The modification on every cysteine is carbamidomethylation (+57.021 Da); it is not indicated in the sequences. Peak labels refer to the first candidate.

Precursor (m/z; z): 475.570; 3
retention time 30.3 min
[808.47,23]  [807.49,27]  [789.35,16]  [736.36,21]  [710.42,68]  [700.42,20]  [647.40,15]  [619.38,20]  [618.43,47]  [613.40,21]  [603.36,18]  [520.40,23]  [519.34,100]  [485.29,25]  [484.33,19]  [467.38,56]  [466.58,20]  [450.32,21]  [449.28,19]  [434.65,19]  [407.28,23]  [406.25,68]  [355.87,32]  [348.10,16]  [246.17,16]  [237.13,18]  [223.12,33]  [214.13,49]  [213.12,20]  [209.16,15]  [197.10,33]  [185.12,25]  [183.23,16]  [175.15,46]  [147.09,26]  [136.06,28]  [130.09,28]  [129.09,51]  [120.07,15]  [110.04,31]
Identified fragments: {"175.15": "y(1)+", "246.17": "y(2)+", "406.25": "y(3)+", "519.34": "y(4)+", "618.43": "y(5)+", "237.13": "b(2)+", "467.38": "b(4)+", "736.36": "b(7)+", "807.49": "b(8)+", "449.28": "b(4)-H2O+", "209.16": "a(2)+", "110.04": "imm H", "407.28": "y(3)+ isotope", "520.40": "y(4)+ isotope", "619.38": "y(5)+ isotope"}
Assignment: HVETPDGAVLCAR
Confidence: 0.99
Modifications: only the fixed ones; Formula: C59H97N19O20S; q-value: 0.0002; Protein match: Transmembrane 9 superfamily member (TGME49_290940, S8GHX4); Location: 214-226; Order not fixed by the main ion series: H1-V2, E3-T4, P5-G7

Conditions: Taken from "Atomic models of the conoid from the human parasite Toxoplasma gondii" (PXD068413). Organism: Toxoplasma gondii. Protein cleavage by trypsin. Instrument: Orbitrap Eclipse. Fragment m/z values are accurate only to about 0.5.